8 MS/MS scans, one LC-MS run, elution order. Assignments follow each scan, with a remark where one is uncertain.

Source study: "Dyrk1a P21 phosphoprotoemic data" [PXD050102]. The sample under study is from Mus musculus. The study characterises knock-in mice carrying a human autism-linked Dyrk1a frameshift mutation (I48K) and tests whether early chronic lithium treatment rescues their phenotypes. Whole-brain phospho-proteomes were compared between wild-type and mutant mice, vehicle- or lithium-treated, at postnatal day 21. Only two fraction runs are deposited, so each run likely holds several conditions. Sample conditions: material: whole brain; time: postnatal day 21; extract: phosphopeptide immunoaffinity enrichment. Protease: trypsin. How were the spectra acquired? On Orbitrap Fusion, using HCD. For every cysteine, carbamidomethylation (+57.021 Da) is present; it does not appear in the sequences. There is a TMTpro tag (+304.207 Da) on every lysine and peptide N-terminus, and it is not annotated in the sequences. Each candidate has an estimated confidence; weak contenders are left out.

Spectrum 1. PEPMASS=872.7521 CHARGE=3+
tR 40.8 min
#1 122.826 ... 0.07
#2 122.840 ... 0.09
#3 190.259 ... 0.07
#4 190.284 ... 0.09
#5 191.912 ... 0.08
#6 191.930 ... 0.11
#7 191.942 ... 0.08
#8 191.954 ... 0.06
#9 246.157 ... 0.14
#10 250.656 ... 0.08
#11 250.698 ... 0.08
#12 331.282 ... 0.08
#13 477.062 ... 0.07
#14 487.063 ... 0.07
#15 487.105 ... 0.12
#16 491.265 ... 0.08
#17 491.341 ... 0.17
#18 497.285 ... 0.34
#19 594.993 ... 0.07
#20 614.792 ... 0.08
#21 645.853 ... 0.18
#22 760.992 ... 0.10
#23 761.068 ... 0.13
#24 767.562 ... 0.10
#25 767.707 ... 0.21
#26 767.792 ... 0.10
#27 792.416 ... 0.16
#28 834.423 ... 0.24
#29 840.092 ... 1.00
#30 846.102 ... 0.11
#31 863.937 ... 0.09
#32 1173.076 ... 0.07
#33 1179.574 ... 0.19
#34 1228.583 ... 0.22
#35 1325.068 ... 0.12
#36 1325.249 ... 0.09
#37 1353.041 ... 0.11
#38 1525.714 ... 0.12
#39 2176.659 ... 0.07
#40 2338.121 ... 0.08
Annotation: 246.157 y2; 497.285 y6^2; 614.792 b8^2; 645.853 y9-H3PO4^2; 792.416 b4; 840.092 precursor-H3PO4^3; 863.937 y13-H3PO4^2; 1228.583 b8; 1525.714 b11-H3PO4
Sequence: RDTDAYSDLS[+79.9663]DGEKEAR (confidence 0.90)
Bond coverage: 4 of 16

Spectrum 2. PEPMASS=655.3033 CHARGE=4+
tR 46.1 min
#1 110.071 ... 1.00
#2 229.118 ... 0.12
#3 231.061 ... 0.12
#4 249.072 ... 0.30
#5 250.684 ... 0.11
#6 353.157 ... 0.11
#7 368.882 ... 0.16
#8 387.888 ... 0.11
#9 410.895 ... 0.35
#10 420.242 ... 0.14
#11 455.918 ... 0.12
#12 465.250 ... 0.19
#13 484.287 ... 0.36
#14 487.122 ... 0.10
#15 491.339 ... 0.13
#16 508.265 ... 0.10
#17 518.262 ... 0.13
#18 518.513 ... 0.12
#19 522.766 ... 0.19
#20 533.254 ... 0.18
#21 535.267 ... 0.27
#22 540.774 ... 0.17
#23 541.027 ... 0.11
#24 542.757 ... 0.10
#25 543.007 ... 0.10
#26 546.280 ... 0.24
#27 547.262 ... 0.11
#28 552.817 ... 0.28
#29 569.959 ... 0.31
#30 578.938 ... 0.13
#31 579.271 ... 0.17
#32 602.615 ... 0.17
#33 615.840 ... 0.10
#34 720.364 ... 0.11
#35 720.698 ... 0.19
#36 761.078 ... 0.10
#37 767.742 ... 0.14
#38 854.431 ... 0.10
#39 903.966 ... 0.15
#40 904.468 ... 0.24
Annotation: 110.071 H immonium; 229.118 internal-LD; 231.061 y2-H2O; 249.072 y2; 353.157 internal-HSGA; 368.882 b4^3; 387.888 b5^3; 420.242 b1; 484.287 b3^2; 535.267 b2; 552.817 b4^2; 578.938 b9^3; 579.271 b9^3 isotope; 602.615 b10^3; 615.840 b6-H3PO4^2; 854.431 b10-H3PO4^2; 903.966 b11-H3PO4^2; 904.468 b11-H3PO4^2 isotope
Sequence: DDKHGS[+79.9663]YENAVHSGALDD (confidence 0.98)
Bond coverage: 8 of 17

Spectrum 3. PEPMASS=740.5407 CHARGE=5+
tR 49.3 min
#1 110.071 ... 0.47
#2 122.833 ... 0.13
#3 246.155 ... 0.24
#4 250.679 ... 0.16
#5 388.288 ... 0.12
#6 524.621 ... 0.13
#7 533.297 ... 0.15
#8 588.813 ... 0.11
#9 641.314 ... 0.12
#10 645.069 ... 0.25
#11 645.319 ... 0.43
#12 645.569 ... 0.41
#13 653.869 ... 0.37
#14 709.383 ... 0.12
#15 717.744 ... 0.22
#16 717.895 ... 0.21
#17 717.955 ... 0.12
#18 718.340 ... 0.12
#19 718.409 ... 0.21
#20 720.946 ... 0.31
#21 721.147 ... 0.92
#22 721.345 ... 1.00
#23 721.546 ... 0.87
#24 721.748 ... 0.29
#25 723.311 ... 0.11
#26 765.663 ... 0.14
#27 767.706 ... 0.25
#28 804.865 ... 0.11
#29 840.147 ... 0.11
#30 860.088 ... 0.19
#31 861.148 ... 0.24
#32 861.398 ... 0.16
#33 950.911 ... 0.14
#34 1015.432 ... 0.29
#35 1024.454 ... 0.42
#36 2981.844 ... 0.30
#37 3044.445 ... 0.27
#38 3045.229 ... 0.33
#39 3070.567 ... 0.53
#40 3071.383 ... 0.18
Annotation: 110.071 H immonium; 246.155 y2; 524.621 y10^3; 533.297 y6^2; 588.813 y7-NH3^2; 653.869 y8^2; 709.383 y9-NH3^2; 717.895 y9^2; 720.946 precursor-H3PO4^5; 721.147 precursor-H3PO4^5 isotope; 721.345 precursor-H3PO4^5 2nd isotope; 721.546 precursor-H3PO4^5 3rd isotope; 804.865 b11-H3PO4^2; 950.911 b13-H3PO4^2; 1015.432 b14-H3PO4^2; 1024.454 b6-H3PO4
Sequence: YQEDS[+79.9663]DPERSDYEEHQLQKEEEAR (confidence 0.75) / YQEDSDPERS[+79.9663]DYEEHQLQKEEEAR (confidence 0.15)

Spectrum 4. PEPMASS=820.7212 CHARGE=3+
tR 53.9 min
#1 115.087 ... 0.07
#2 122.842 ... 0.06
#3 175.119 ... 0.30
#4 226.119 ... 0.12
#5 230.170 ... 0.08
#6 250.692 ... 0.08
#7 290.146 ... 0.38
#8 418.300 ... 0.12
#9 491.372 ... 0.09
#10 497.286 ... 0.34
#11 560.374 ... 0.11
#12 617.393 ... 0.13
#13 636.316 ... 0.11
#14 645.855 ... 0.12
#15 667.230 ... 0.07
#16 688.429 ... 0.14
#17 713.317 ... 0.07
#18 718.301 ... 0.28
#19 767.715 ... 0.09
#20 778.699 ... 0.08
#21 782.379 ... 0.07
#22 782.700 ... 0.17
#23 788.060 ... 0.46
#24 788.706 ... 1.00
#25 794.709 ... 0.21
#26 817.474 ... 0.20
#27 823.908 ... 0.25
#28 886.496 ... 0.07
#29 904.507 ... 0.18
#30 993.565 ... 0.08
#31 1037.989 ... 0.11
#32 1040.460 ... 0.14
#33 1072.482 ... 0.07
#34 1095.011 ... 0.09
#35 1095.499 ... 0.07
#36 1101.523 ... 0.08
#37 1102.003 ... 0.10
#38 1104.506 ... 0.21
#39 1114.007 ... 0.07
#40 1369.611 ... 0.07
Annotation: 175.119 y1; 497.286 y6^2; 636.316 b3; 645.855 y9-H3PO4^2; 788.060 precursor-H3PO4^3; 993.565 y6; 1072.482 b7; 1369.611 b10-H3PO4
Sequence: DTDAYSDLS[+79.9663]DGEKEAR (confidence 0.85) / something unlisted (confidence 0.15)
Bond coverage: 4 of 15

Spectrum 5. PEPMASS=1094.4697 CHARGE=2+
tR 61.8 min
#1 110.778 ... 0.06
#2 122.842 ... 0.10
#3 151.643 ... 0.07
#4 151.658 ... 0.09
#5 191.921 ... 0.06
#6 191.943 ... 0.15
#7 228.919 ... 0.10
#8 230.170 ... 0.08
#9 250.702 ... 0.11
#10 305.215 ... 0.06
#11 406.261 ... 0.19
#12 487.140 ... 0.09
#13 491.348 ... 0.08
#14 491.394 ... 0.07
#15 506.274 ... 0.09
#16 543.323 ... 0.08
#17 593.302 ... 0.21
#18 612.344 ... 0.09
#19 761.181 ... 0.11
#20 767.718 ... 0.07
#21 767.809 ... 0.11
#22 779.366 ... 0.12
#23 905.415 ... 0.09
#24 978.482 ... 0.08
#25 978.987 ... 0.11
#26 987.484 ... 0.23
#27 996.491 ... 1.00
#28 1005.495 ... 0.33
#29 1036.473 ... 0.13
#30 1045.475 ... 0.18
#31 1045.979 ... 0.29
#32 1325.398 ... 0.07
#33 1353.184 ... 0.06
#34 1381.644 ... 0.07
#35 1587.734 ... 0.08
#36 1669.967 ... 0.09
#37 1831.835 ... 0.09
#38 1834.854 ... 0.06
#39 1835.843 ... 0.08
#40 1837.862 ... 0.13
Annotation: 305.215 intact tag; 406.261 b1; 506.274 y4; 543.323 b2; 593.302 y5; 612.344 b3-H3PO4; 779.366 y7; 905.415 y9-H3PO4; 1045.475 precursor-H3PO4^2; 1045.979 precursor-H3PO4^2 isotope
Sequence: THS[+79.9663]TSSSIGS[+79.9663]GESPFSR (confidence 0.40) / THSTS[+79.9663]SSIGS[+79.9663]GESPFSR (confidence 0.10) / THSTSS[+79.9663]SIGS[+79.9663]GESPFSR (confidence 0.10) / THSTSSS[+79.9663]IGS[+79.9663]GESPFSR (confidence 0.10) / something unlisted (confidence 0.30)

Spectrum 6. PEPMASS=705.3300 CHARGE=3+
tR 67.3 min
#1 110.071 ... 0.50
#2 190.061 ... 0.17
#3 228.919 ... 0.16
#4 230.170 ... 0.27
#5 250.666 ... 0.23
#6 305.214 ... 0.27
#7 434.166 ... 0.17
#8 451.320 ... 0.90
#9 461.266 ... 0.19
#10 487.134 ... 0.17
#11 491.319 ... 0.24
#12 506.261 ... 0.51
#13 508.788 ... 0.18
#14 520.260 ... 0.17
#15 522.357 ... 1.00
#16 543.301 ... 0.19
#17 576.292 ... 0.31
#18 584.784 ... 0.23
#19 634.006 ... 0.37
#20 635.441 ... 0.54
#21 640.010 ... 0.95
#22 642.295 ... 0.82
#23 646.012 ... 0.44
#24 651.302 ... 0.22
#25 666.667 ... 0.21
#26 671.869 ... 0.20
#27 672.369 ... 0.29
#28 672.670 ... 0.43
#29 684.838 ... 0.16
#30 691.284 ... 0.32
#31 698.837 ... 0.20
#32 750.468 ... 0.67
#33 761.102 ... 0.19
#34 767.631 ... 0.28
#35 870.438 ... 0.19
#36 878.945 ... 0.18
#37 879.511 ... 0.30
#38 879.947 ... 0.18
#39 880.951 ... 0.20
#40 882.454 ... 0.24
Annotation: 110.071 H immonium; 305.214 intact tag; 451.320 y1; 461.266 b2-H3PO4; 508.788 y6^2; 522.357 y2; 543.301 y7-H3PO4^2; 576.292 b3-H3PO4; 635.441 y3; 671.869 y10-H3PO4^2; 672.369 y10-H3PO4^2 isotope; 672.670 precursor-H3PO4^3; 691.284 b10-H3PO4^2; 750.468 y4; 879.511 y5
Sequence: SS[+79.9663]DGSLS[+79.9663]HEDLAK (confidence 0.50) / SS[+79.9663]DGS[+79.9663]LSHEDLAK (confidence 0.20) / S[+79.9663]SDGSLS[+79.9663]HEDLAK (confidence 0.15) / S[+79.9663]SDGS[+79.9663]LSHEDLAK (confidence 0.10)

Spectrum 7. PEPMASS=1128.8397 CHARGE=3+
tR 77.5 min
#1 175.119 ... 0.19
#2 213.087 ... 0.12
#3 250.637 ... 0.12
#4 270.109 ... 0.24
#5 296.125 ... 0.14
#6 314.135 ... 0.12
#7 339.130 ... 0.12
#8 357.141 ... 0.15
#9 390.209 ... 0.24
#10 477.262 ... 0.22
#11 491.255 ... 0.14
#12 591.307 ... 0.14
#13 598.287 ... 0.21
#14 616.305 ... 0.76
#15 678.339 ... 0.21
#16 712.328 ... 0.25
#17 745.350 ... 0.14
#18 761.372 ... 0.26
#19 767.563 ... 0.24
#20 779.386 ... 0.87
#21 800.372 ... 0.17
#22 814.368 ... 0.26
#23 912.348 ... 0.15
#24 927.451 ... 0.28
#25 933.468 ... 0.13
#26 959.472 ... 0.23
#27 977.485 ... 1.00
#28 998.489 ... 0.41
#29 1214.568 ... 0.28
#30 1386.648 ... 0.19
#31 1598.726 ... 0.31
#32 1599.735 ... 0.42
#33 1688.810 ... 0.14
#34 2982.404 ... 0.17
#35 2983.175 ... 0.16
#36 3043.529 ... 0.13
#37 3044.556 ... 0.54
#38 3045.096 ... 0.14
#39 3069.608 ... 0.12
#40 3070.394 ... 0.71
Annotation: 175.119 y1; 213.087 internal-PD; 270.109 internal-PGD; 296.125 internal-PDT-H2O; 314.135 internal-PDT; 357.141 internal-PGDS; 390.209 y3; 477.262 b2; 591.307 b4; 598.287 internal-PGDSLQ; 616.305 y5; 678.339 b5; 745.350 y6; 761.372 b6-H2O; 779.386 b6; 814.368 y7-H3PO4; 912.348 y7; 927.451 y8-H3PO4; 959.472 b8-H2O; 977.485 b8; 998.489 y9-H3PO4; 1214.568 y11-H3PO4; 1386.648 y13-H3PO4; 1598.726 y15-H3PO4; 1599.735 y15-H3PO4 isotope; 1688.810 b15
Sequence: GDGGSTPTPGDSLQNPDTASEALS[+79.9663]EPESQR (confidence 0.99)
Bond coverage: 11 of 29

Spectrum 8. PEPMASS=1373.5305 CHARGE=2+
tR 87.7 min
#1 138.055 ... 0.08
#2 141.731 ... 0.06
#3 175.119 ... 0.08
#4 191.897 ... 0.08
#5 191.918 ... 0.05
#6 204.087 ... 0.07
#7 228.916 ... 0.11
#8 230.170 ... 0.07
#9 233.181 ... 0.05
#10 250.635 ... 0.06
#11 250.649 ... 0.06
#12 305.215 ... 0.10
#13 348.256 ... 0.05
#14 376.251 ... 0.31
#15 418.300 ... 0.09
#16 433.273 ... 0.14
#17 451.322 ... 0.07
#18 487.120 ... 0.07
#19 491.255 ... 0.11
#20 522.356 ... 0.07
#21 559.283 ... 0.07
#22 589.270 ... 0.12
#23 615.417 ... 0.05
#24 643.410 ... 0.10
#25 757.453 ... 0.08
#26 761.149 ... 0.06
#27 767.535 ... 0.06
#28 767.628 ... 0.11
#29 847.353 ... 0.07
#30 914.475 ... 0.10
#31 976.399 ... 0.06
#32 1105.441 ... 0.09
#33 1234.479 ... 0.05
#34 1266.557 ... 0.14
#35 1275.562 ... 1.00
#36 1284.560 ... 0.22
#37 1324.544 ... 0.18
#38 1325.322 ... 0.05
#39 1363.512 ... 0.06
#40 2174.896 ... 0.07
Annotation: 175.119 y1; 305.215 intact tag; 348.256 a1; 376.251 b1; 433.273 b2; 589.270 y7; 615.417 a4; 643.410 b4; 757.453 b6; 847.353 y9; 976.399 y10; 1105.441 y11; 1234.479 y12; 1324.544 precursor-H3PO4^2; 1363.512 y13
Sequence: AGPLGGS[+79.9663]S[+79.9663]YEEEEEEEGGGGGER (confidence 0.45) / AGPLGGS[+79.9663]SY[+79.9663]EEEEEEEGGGGGER (confidence 0.25) / AGPLGGSS[+79.9663]Y[+79.9663]EEEEEEEGGGGGER (confidence 0.20)